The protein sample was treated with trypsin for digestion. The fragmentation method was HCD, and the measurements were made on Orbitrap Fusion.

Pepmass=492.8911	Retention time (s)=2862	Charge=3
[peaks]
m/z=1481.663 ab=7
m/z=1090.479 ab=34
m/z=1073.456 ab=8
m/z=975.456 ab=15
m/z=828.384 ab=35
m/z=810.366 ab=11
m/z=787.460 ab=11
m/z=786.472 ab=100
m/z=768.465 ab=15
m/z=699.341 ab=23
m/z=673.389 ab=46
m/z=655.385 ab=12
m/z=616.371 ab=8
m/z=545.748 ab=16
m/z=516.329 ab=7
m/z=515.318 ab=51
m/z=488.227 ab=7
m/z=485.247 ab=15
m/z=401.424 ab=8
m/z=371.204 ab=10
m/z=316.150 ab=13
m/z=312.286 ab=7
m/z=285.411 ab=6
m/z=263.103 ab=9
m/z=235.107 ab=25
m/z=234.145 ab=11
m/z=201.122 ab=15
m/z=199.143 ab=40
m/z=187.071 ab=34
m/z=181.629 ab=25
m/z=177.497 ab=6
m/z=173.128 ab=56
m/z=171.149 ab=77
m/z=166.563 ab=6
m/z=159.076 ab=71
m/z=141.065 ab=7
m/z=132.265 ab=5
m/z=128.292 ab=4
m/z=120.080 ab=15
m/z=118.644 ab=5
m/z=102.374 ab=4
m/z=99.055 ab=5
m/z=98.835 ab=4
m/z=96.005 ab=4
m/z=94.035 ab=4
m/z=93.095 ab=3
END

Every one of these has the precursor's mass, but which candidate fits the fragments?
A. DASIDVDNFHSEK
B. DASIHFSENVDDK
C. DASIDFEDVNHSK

C. How many b and y ions does each candidate match? 5 for A, 3 for B and 10 for C.

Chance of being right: 0.99
Assigned peaks:
120.080: imm F
159.076: a2
187.071: b2
234.145: y2
316.150: int. SID
371.204: y3
485.247: y4
488.227: y8(2+)
545.748: y9(2+)
699.341: y6
810.366: y7-H2O
828.384: y7
975.456: y8
1073.456: y9-NH3
1090.479: y9